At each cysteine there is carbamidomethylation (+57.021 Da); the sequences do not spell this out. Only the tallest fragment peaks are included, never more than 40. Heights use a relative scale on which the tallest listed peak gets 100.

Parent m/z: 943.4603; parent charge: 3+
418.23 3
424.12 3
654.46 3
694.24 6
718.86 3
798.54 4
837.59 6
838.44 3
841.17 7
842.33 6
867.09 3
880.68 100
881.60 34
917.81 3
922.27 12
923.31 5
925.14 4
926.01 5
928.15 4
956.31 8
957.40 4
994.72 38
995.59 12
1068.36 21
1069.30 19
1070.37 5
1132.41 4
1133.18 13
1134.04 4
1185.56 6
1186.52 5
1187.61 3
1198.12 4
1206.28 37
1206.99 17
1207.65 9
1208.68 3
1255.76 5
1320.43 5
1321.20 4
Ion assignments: 654.46 [y(11)++], 994.72 [y(17)++], 1068.36 [y(18)++], 1206.28 [y(20)++], 1255.76 [y(21)++], 1320.43 [y(22)++], 418.23 [b(3)], 694.24 [b(5)], 841.17 [b(6)], 956.31 [b(7)], 1207.65 [b(20)-H2O++], 880.68 [y(15)++ or y(22)+++]
First choice: (ac)-M(ox)EVM(ox)EFDIPVQQPAELVWQSHIK [confident, 99%]
Mass error: +1.1 ppm
Backbone bonds with an ion: 7 of 22
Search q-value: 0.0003
Neutral mass: 2827.359 Da
Residues whose order the peaks leave open: M4-E5, I8-Q12, P13-K23

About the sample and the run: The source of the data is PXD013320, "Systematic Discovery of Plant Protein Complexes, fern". Organism: Ceratopteris richardii. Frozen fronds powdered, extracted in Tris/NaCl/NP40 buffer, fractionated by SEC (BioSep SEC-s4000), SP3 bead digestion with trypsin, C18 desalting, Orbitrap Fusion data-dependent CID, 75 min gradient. The sample: run type: fraction series; material: frond extract; extract: native extract, size exclusion chromatography. The enzyme used for digestion was trypsin. The spectra were recorded on Orbitrap Fusion. The fragment scans are low resolution (about ±0.5 m/z).